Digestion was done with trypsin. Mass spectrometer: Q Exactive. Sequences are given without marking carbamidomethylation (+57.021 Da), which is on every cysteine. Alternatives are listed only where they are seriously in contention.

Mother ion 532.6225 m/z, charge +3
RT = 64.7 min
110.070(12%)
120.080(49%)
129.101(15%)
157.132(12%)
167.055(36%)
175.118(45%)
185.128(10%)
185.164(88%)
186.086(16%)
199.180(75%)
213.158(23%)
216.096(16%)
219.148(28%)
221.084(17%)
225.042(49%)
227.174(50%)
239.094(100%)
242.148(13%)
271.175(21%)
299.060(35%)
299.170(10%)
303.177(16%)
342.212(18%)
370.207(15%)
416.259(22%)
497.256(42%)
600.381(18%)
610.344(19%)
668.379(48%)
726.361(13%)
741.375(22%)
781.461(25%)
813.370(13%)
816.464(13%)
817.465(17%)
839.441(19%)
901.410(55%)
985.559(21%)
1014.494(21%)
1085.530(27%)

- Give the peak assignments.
  175.118 y1 +R | 497.256 y5 | 610.344 y6 +I | 741.375 y7 +M | 901.410 y8 +C | 1014.494 y9 +I | 1085.530 y10 +A | 213.158 b2 +IV | 185.164 a2 | 186.086 internal-GAG | 242.148 internal-AGL | 299.170 internal-GAGL | 110.070 imm(H)

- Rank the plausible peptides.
  IVGAGLAICMIGGHAR - 90%